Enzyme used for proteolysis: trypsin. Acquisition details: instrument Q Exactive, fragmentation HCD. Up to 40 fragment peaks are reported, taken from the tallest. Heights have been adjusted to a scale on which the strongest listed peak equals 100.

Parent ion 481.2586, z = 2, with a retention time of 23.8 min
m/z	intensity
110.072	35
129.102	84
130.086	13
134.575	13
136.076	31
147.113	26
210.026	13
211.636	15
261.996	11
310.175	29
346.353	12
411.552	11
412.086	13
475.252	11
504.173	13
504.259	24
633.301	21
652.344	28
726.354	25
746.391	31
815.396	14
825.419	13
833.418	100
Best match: KSIEGHYK
Conf.: very high
PTMs: none | Elemental formula: C43H68N12O13 | Explained intensity: 75% | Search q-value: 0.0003
Annotated peaks:
y_1 +K 147.113
y_2 +Y 310.175
y_4 +GH 504.259
y_5 +E 633.301
y_6 +I 746.391
y_7 +S 833.418
b_6 652.344
b_7 +Y 815.396
y_1-H2O 129.102
y_1-NH3 130.086
Imm-H 110.072
Imm-Y 136.076